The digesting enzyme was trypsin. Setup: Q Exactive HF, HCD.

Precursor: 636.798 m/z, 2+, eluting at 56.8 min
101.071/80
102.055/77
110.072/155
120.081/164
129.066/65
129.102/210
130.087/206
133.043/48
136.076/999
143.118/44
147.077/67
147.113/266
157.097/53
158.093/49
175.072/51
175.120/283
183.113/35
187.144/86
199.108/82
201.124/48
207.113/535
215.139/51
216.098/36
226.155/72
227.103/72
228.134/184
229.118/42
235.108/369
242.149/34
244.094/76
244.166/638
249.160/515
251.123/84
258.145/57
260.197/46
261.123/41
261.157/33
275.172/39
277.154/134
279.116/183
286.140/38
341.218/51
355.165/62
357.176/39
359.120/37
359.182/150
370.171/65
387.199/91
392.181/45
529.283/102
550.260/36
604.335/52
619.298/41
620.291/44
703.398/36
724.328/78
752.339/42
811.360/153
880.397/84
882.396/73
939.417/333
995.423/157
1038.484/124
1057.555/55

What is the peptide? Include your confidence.
1. SFVGASSSYPDR, very strong

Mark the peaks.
{"101.071": "int GA-CO", "120.081": "imm F", "129.066": "int GA", "129.102": "int VG-CO", "136.076": "imm Y", "147.077": "int SS-CO", "157.097": "int VG", "158.093": "y1-NH3", "175.072": "int SS", "175.120": "y1", "207.113": "a2", "216.098": "int GAS", "228.134": "int VGA", "235.108": "b2", "261.123": "int YP", "370.171": "y3-NH3", "387.199": "y3", "550.260": "y4", "724.328": "y6", "811.360": "y7", "882.396": "y8", "939.417": "y9", "1038.484": "y10"}